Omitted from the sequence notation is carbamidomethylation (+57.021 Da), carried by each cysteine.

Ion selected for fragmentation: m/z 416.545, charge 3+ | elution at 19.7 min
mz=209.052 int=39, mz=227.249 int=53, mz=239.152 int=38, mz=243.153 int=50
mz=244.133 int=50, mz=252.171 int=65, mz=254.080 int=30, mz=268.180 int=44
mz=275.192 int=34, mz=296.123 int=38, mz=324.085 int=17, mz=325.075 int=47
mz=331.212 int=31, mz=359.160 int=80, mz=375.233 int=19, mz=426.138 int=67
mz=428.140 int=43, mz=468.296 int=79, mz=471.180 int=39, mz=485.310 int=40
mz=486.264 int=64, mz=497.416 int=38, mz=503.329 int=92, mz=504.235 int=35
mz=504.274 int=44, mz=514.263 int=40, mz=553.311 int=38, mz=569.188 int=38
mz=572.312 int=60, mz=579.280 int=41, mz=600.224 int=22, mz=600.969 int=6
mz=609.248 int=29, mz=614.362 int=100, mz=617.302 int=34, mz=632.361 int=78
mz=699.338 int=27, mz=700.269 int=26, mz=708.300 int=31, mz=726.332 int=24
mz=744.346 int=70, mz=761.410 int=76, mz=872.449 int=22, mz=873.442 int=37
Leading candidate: KDDQEETVRK, probability 95%
Modifications: none; Matched intensity: 31%; Protein match: Adenylate kinase (adk, P69442); Position in protein: 157-166; Observed mass: 1246.613 Da; Order not fixed by the main ion series: K1-D2, T7-K10
Ions assigned:
m/z 503.329: y4
m/z 252.171: y4 2+
m/z 632.361: y5
m/z 761.410: y6
m/z 244.133: b2
m/z 359.160: b3
m/z 485.310: y4-H2O
m/z 614.362: y5-H2O
m/z 872.449: y7-NH3

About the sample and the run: The analysed material came from Escherichia coli. Experimental condition: run type: fraction series; extract: tryptic digest, SCX StageTip fractionation; fraction: SCX fraction 1. Digest: trypsin. Run on timsTOF Pro.